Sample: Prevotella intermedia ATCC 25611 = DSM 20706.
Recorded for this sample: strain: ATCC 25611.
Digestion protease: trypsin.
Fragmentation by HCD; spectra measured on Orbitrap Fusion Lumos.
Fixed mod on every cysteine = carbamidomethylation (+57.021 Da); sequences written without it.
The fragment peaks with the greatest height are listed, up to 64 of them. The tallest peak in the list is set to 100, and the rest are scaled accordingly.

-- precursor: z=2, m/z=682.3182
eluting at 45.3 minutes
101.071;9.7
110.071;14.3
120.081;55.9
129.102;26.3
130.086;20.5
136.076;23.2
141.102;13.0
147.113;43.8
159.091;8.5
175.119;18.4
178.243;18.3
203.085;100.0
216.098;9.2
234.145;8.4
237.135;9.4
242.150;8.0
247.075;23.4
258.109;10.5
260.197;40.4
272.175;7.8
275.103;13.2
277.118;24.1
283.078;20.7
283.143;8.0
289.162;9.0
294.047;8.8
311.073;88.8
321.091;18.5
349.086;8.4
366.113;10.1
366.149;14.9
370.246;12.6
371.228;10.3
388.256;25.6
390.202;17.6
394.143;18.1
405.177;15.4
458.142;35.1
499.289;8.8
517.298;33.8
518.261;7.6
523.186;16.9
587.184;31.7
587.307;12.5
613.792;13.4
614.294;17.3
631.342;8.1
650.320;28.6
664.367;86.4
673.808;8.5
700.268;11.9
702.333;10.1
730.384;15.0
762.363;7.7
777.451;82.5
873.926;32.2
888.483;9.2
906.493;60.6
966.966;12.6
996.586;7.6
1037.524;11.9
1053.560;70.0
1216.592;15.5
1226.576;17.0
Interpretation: M[Oxidation]M[Dioxidation]FELFEQLK
Chance of being right: 90%
Modifications: oxidation on M1 and dioxidation on M2 | Backbone bonds with an ion: 9 of 9 | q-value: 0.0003 | Neutral mass: 1362.622 Da
Identified fragments:
311.073  b2
664.367  y5
777.451  y6
1053.560  y8
906.493  y7
120.081  imm. F
147.113  y1
260.197  y2
458.142  b3
517.298  y4
587.184  b4
650.320  p-CH4SO++
129.102  y1-H2O
388.256  y3
277.118  internal FE
247.075  b2-CH4SO
283.078  a2
130.086  y1-NH3
394.143  b3-CH4SO
390.202  internal FEL
523.186  b4-CH4SO
1216.592  y9
405.177  internal FEQ
370.246  y3-H2O
700.268  b5
258.109  internal EQ
371.228  y3-NH3
101.071  imm. Q
888.483  y7-H2O
499.289  y4-H2O
673.808  p-NH3++
242.150  internal QL
518.261  internal LFEQ